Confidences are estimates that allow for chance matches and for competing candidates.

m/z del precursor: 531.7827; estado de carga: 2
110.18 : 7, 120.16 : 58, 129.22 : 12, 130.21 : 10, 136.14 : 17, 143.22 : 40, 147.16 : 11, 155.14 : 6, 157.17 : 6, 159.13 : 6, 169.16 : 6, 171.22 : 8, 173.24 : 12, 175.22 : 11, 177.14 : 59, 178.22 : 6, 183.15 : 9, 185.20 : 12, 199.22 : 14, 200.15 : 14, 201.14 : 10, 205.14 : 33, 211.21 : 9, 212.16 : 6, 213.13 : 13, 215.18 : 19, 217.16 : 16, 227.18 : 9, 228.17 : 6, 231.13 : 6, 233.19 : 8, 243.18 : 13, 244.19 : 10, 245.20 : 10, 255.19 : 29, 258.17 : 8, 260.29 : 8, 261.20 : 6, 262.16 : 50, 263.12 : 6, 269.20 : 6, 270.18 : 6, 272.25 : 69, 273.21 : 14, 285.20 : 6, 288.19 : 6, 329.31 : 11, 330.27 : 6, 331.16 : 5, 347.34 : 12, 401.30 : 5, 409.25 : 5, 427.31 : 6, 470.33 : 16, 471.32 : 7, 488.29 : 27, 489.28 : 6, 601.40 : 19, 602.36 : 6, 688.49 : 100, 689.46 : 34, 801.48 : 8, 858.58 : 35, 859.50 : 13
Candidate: GFGISISEPR
Confidence in the match: 99%
Chemical formula: C47H75N13O15; Calculated mass: 1061.5506 Da; Mass error: +0.3 ppm; Bonds covered: 8 of 9; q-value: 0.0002; Protein: Integrin alpha-8-like (LOC107964400, A0A7M7L551); Taxon: Apis mellifera; Precursor neutral mass: 1061.551 Da; Order taken from the database: G1-F2
Peak identities:
y1 175.22
y2 272.25
y3 401.30
y4 488.29
y5 601.40
y6 688.49
y7 801.48
y8 858.58
b2 205.14
b3 262.16
y1-H2O 157.17
y2-NH3 255.19
y4-H2O 470.33
a2 177.14
a4 347.34
Imm-F 120.16
y4 13C 489.28
y5 13C 602.36
y6 13C 689.46
y8 13C 859.50

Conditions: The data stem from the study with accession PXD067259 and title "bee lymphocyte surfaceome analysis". Source organism: Apis mellifera. Sample conditions: material: hemocytes; extract: cell-surface tryptic shaving peptides. Proteins were digested with trypsin. Instrument = Orbitrap Exploris 240; fragmentation = HCD. Fragments were measured at unit resolution, so match them within 0.5 m/z.